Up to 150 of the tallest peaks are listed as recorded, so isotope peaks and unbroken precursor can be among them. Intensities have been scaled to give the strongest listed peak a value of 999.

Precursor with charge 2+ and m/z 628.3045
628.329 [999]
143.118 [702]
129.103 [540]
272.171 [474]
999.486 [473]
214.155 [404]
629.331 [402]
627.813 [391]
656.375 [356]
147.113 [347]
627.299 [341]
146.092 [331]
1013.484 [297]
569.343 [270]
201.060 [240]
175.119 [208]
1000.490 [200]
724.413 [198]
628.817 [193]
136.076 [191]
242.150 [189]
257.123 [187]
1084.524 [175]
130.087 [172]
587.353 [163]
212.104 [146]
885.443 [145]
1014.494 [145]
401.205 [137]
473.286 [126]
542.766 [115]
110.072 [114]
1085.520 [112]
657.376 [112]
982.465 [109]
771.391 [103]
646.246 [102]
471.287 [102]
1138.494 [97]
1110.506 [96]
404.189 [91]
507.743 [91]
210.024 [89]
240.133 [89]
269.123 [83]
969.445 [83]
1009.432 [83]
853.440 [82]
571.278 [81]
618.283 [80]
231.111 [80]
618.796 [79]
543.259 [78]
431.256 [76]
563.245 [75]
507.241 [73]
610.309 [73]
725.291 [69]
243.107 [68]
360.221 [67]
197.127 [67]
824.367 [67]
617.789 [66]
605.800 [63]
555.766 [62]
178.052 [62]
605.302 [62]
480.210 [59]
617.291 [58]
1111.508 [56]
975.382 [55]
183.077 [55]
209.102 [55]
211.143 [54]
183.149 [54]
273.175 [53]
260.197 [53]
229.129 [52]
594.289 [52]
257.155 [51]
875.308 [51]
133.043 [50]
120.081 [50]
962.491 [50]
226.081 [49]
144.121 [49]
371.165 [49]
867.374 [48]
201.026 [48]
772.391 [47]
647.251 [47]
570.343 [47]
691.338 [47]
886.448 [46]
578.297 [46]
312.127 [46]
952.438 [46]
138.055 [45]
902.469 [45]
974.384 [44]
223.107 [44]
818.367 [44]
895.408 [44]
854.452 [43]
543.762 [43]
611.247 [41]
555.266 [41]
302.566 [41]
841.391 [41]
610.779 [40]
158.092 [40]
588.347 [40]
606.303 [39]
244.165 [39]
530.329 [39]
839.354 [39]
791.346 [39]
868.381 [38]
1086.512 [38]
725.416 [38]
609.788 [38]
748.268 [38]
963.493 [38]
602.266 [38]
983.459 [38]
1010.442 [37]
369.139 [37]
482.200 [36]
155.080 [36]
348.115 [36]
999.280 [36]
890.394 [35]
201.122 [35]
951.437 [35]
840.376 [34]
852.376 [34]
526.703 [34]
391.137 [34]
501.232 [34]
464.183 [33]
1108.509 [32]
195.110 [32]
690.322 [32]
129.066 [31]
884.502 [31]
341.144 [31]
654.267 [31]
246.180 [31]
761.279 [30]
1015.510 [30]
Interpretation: [Carbamidomethyl]-AQNNDSPTVPR
How sure: 75%
Peak annotations: 129.066 b1+ | 158.092 y1-NH3+ | 175.119 y1+ | 229.129 a2+ | 257.123 b2+ | 272.171 y2+ | 273.175 y2+ isotope | 371.165 b3+ | 555.266 y10-H2O++ | 555.766 y10-NH3++ | 569.343 y5+ | 570.343 y5+ isotope | 656.375 y6+ | 657.376 y6+ isotope | 771.391 y7+ | 772.391 y7+ isotope | 867.374 b8-H2O+ | 868.381 b8-H2O+ isotope | 885.443 y8+ | 886.448 y8+ isotope | 982.465 y9-NH3+ | 999.486 y9+ | 1000.490 y9+ isotope | 1110.506 y10-NH3+ | 1111.508 y10-NH3+ isotope

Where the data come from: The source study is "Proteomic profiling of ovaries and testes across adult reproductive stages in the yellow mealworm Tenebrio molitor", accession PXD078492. Biological source: Tenebrio molitor. Recorded for this sample: material: ovary; time: 1 days post-eclosion. Enzyme: trypsin. How were the spectra acquired? On Q Exactive HF, using HCD.